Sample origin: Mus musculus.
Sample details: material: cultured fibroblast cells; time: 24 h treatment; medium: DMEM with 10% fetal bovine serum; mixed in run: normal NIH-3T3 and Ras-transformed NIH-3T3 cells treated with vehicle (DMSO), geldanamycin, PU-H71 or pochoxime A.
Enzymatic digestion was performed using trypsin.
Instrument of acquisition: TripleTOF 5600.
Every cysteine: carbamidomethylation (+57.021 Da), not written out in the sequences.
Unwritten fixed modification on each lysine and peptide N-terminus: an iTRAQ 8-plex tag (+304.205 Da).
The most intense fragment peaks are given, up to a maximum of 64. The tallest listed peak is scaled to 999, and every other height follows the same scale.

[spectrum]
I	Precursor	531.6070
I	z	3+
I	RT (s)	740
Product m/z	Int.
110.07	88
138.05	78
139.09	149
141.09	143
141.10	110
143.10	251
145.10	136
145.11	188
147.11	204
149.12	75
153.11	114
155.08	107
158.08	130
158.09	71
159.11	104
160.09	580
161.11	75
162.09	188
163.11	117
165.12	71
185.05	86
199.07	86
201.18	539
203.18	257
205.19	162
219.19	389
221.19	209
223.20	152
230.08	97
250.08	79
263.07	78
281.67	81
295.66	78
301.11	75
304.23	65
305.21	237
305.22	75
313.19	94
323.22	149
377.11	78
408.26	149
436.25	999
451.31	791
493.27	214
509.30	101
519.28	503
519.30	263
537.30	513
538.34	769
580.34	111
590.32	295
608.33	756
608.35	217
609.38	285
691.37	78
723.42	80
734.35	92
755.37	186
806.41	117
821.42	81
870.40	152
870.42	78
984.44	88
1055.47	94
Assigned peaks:
- 230.08: int DN
- 263.07: int M(+15.99)D
- 301.11: int DNA
- 305.21: whole tag
- 377.11: int M(+15.99)DN
- 408.26: a1
- 436.25: b1
- 451.31: y1
- 509.30: a2
- 519.28: b2-18
- 537.30: b2
- 538.34: y2
- 580.34: a3
- 590.32: b3-18
- 608.33: b3
- 609.38: y3
- 723.42: y4
- 755.37: b4
- 821.42: y5-17
- 870.40: b5
- 984.44: b6
- 1055.47: b7
Peptide call: MTAM(+15.99)DNASK
Chance of being right: 99%
Modifications: oxidation on M4; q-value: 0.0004; Protein's organism: Mus musculus; Order not fixed by the main ion series: none